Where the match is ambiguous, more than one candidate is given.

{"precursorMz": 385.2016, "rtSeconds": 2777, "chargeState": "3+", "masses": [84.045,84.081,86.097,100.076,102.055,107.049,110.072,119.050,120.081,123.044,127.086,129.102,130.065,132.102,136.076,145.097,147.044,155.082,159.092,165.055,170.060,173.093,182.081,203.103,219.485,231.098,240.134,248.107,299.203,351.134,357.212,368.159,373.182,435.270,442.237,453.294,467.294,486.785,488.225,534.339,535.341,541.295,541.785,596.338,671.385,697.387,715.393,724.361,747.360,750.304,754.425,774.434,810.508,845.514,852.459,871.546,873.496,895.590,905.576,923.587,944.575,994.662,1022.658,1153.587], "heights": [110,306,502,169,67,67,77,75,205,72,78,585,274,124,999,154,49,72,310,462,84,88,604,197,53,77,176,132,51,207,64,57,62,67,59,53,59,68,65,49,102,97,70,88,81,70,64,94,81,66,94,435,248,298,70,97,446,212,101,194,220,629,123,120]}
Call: ATEKEKVWY
Confidence: 0.99
Mods: none; Chemical formula: C54H80N12O16; Calculated monoisotopic mass: 1152.5815 Da; Error: +1.3 ppm; Share of listed intensity explained: 29%; Bonds covered: 6 of 8; From protein: ATP-dependent RNA helicase DDX1 (DDX1, Q92499); Residues: 620-628; Taxon: Homo sapiens; Precursor neutral mass: 1152.583 Da; Order not fixed by the main ion series: E5-V7
Fragment annotation:
| m/z | ion |
|---|---|
| 84.045 | Imm-E-H2O |
| 84.081 | Imm-K-NH3 |
| 102.055 | Imm-E |
| 136.076 | Imm-Y |
| 145.097 | a2+ |
| 155.082 | b2-H2O+ |
| 159.092 | Imm-W |
| 173.093 | b2+ |
| 182.081 | y1+ |
| 357.212 | internal-EKV |
| 368.159 | y2+ |
| 541.785 | y8++ |
| 724.361 | y5+ |
| 852.459 | y6+ |
| 1153.587 | precursor+ |

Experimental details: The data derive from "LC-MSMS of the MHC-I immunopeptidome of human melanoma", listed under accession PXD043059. This one is from Homo sapiens. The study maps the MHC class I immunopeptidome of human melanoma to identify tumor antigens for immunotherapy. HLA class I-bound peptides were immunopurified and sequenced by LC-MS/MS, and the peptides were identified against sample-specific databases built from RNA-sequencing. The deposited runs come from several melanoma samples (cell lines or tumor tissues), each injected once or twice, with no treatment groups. Sample details: extract: MHC class I immunoprecipitated peptides. A protease was not used on the sample before the peptides were measured. What were the spectra measured on? orbitrap.